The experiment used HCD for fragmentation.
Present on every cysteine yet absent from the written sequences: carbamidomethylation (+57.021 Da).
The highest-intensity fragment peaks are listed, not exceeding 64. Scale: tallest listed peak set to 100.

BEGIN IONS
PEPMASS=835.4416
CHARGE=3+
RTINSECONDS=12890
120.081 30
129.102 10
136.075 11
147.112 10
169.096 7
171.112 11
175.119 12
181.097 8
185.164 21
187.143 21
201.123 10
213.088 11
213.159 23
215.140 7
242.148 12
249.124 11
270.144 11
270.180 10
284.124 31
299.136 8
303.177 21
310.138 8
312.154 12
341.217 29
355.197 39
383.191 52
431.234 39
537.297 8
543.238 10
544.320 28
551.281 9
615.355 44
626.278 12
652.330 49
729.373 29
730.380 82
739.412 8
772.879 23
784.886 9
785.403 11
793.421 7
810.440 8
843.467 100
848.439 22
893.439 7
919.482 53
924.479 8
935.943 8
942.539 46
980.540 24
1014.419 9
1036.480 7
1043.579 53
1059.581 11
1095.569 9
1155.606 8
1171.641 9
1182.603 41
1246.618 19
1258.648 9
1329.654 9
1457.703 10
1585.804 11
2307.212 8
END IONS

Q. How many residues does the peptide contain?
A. A total of 24 residues.

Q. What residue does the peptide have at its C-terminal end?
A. That is arginine (R).

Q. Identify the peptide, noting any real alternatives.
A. APDVPATPVAPTESQTVLDALQQR
Probability: 0.99

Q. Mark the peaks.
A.
| m/z | ion |
|---|---|
| 175.119 | y1 |
| 303.177 | y2 |
| 431.234 | y3 |
| 544.320 | y4 |
| 615.355 | y5 |
| 730.380 | y6 |
| 843.467 | y7 |
| 942.539 | y8 |
| 1043.579 | y9 |
| 1171.641 | y10 |
| 1585.804 | y14 |
| 793.421 | y14++ |
| 169.096 | b2 |
| 284.124 | b3 |
| 383.191 | b4 |
| 551.281 | b6 |
| 652.330 | b7 |
| 848.439 | b9 |
| 919.482 | b10 |
| 1246.618 | b13 |
| 784.886 | y14-NH3++ |
| 355.197 | a4 |
| 171.112 | VA internal |
| 185.164 | VL-CO internal |
| 201.123 | TV internal |
| 213.088 | PD internal |
| 213.159 | VL internal |
| 242.148 | LQ internal |
| 270.144 | PAT internal |
| 312.154 | PDV internal |
| 543.238 | PTESQ internal |